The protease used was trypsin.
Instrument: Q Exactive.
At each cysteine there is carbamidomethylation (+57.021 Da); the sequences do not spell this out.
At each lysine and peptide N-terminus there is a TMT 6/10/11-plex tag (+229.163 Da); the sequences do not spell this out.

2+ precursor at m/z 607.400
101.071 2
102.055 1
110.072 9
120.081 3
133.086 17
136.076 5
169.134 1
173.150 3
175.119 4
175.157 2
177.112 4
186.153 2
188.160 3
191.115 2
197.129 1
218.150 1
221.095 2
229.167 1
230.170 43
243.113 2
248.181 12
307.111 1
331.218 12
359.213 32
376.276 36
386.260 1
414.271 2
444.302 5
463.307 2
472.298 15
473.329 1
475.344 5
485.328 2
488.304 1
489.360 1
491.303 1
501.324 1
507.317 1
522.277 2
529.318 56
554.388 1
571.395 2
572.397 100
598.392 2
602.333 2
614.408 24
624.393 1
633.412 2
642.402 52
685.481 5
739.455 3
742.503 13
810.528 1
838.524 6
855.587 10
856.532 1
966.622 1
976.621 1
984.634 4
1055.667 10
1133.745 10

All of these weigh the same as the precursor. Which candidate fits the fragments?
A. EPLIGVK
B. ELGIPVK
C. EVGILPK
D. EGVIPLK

Choose B, ELGIPVK. A count of matched b and y ions gives 6 for A, 12 for B, 5 for C and 5 for D.

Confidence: 99%
What each peak is: 572.397 -> y3, 529.318 -> b3, 642.402 -> b4, 230.170 -> tag ion, 376.276 -> y1, 359.213 -> b1, 614.408 -> a4, 472.298 -> b2, 742.503 -> y5, 331.218 -> a1, 855.587 -> y6, 838.524 -> b6, 685.481 -> y4, 444.302 -> a2, 475.344 -> y2, 739.455 -> b5, 598.392 -> parent-18^2+, 102.055 -> imm E, 554.388 -> y3-18, 810.528 -> a6, 169.134 -> int PV-28, 197.129 -> int PV, 501.324 -> a3, 624.393 -> b4-18